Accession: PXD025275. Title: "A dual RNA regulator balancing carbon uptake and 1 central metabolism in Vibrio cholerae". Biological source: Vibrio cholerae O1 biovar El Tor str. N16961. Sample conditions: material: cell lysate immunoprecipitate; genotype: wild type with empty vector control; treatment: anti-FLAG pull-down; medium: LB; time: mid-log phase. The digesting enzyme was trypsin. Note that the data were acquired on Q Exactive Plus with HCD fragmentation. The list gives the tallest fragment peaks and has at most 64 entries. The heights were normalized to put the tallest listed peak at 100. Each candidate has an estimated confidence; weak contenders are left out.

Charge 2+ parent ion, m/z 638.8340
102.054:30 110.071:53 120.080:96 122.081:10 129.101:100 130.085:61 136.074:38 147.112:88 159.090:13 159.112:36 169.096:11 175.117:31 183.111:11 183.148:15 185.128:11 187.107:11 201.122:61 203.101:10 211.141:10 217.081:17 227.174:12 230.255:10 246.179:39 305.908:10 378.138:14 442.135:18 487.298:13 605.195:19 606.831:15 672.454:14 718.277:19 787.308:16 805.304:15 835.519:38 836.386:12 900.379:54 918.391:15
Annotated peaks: 147.11 (y1), 246.18 (y2), 672.45 (y6), 835.52 (y7), 442.14 (b3), 605.20 (b4), 718.28 (b5), 805.30 (b6), 918.39 (b7), 129.10 (y1-18), 130.09 (y1-17), 787.31 (b6-18), 900.38 (b7-18), 183.11 (internal IS-18), 201.12 (internal IS), 227.17 (internal LL), 102.05 (imm. E), 110.07 (imm. H), 136.07 (imm. Y)
Candidate: [Formyl]-MEH[Oxidation]YISLLVK
How sure: 0.50
Close rivals: [Formyl]-M[Oxidation]EHYISLLVK, 0.30
The site of the modification is ambiguous.